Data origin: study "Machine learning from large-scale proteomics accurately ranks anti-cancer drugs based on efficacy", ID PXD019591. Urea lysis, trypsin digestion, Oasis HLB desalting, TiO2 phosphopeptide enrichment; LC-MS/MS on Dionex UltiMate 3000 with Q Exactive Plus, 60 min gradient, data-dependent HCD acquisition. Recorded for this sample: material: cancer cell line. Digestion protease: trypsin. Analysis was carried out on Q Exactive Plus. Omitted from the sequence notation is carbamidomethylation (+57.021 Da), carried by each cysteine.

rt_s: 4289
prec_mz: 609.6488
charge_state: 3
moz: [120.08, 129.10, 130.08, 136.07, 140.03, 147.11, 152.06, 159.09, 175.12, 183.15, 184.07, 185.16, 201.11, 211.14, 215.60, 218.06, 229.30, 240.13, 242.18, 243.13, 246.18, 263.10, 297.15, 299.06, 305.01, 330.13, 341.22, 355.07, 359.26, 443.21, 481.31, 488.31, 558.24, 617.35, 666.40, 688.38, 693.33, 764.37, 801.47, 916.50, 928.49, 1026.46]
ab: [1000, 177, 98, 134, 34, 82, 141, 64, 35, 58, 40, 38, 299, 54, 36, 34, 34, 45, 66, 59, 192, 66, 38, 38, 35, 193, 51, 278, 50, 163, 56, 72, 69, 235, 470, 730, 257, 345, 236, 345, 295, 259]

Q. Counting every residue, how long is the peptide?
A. It contains 16 residues.

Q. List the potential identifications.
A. KLS(ph)GLNAFDIAEELVK
Estimated probability: 99%

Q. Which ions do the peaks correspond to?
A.
120.08  imm F
129.10  y1-H2O
147.11  y1
242.18  b2
243.13  internal EL
246.18  y2
263.10  internal FD
330.13  internal AEE
359.26  y3
443.21  internal IAEE
481.31  b5-H3PO4
488.31  y4
617.35  y5
666.40  b7-H3PO4
688.38  y6
693.33  b6
764.37  b7
801.47  y7
916.50  y8
928.49  b9-H3PO4
1026.46  b9

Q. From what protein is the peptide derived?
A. Methyl-CpG-binding domain protein 3 (MBD3, O95983), residues 142 to 157.